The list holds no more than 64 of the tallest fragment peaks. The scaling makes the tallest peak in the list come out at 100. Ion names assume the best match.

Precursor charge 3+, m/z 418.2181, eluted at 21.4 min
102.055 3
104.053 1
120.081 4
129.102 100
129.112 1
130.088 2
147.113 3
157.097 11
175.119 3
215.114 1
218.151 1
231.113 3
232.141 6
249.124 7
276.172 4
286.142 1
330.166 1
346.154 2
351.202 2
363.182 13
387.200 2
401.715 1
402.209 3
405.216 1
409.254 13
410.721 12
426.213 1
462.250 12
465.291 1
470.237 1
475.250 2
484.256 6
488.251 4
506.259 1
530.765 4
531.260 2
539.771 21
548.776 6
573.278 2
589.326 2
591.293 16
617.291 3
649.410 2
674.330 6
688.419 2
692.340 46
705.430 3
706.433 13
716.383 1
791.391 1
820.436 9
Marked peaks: y1 175.12, y2 232.14, y3 363.18, y4 462.25, y5 591.29, y6 692.34, y7 820.44, y7(2+) 410.72, y8(2+) 484.26, y9(2+) 548.78, b2 157.10, b3 286.14, b7 791.39, b10(2+) 539.77, y2-NH3 215.11, y3-NH3 346.15, y5-H2O 573.28, y6-H2O 674.33, y7-H2O(2+) 401.72, y7-NH3(2+) 402.21, y8-H2O(2+) 475.25, b7-H2O(2+) 387.20, b10-H2O(2+) 530.77, a2 129.10, internal FK 276.17, internal TEV 330.17, internal EFK 405.22, internal EFKT 506.26, imm(E) 102.06, imm(M) 104.05, imm(F) 120.08, imm(R) 129.11
Hits:
  GVEFKTEVMGR (99%)
Molecular formula: C54H89N15O17S; Error: +3.4 ppm; Intensity explained: 82%; Backbone bonds with an ion: 9 of 10; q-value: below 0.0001

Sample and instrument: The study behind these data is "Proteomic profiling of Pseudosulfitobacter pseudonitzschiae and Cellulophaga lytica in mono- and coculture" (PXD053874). The study's record names Cellulophaga lytica and Pseudosulfitobacter pseudonitzschiae. The enzyme used for digestion was trypsin. Peptides were fragmented with HCD and the spectra were recorded on Orbitrap Exploris 480.